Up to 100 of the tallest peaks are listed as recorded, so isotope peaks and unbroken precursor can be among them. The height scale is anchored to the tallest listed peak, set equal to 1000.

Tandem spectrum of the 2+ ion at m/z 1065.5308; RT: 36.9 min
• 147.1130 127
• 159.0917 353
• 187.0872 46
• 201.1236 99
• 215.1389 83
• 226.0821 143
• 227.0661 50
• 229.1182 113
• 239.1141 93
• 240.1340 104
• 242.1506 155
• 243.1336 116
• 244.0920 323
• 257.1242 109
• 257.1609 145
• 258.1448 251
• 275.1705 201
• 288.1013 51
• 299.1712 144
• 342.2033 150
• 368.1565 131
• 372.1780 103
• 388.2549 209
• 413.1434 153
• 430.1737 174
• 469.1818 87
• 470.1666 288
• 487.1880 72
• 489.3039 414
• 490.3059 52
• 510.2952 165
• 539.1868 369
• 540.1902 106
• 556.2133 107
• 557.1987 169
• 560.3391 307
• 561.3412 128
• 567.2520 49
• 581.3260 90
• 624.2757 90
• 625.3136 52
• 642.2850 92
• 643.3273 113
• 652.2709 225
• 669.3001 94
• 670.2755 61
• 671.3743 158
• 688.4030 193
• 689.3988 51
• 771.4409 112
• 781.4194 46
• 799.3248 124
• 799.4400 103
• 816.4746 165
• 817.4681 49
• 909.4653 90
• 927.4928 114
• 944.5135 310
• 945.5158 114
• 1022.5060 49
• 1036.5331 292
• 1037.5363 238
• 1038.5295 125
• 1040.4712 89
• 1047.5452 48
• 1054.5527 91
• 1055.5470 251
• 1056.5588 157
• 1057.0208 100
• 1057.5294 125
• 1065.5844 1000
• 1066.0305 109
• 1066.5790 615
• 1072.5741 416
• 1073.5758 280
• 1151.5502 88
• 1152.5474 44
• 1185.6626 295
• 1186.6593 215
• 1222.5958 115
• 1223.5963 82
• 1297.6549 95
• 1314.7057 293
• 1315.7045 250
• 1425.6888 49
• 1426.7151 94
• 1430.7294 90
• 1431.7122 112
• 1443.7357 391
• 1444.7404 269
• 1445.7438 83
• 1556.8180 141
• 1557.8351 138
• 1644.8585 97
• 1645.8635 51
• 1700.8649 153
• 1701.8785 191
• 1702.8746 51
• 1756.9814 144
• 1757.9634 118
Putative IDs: {"QDWGSLEEIQQQQATLQK": "99%"}
Calculated monoisotopic mass: 2129.0389 Da
Bonds covered: 15 of 17
Source protein: DNA phosphorothioation protein DptC (dptC, E2D677)
Position in protein: 484-501
Taxon: Salmonella enterica
Fragment annotation: 147.1130 (y1), 159.0917 (immonium W), 201.1236 (internal-SL), 215.1389 (internal-TL), 226.0821 (b2-H2O), 227.0661 (b2-NH3), 242.1506 (internal-IQ), 243.1336 (internal-LE), 244.0920 (b2), 257.1242 (internal-QQ), 257.1609 (y2-H2O), 258.1448 (y2-NH3), 275.1705 (y2), 372.1780 (internal-LEE), 388.2549 (y3), 413.1434 (b3-NH3), 430.1737 (b3), 469.1818 (b4-H2O), 470.1666 (b4-NH3), 487.1880 (b4), 489.3039 (y4), 490.3059 (y4 isotope), 556.2133 (b5-H2O), 557.1987 (b5-NH3), 560.3391 (y5), 561.3412 (y5 isotope), 669.3001 (b6-H2O), 670.2755 (b6-NH3), 671.3743 (y6-NH3), 688.4030 (y6), 799.3248 (b7-NH3), 799.4400 (y7-NH3), 927.4928 (y8-NH3), 944.5135 (y8), 945.5158 (y8 isotope), 1040.4712 (b9-H2O), 1054.5527 (y9-H2O), 1055.5470 (y9-NH3), 1056.5588 (y9-NH3 isotope), 1057.0208 (parent-NH3++), 1057.5294 (parent-NH3++ isotope), 1072.5741 (y9), 1073.5758 (y9 isotope), 1185.6626 (y10), 1186.6593 (y10 isotope), 1297.6549 (y11-NH3), 1314.7057 (y11), 1315.7045 (y11 isotope), 1426.7151 (y12-NH3), 1443.7357 (y12), 1444.7404 (y12 isotope), 1445.7438 (y12 2nd isotope), 1556.8180 (y13), 1700.8649 (y15), 1701.8785 (y15 isotope), 1702.8746 (y15 2nd isotope)

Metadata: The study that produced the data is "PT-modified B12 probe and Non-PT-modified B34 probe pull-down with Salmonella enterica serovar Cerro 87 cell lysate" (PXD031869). The sample is from Salmonella enterica subsp. enterica serovar Cerro. Pull-down of proteins from Salmonella enterica serovar Cerro 87 lysate using biotinylated DNA probes with or without phosphorothioate (PT) modification. The design compares proteins bound to the PT-modified probe (B12) with those bound to the non-PT probe (B34), which has the same sequence. Conditions of this sample: strain: Cerro 87; material: cell lysate pull-down; medium: LB; treatment: PT-modified DNA probe B12 pull-down. The peptides come from proteins digested with trypsin. Instrument: Q Exactive.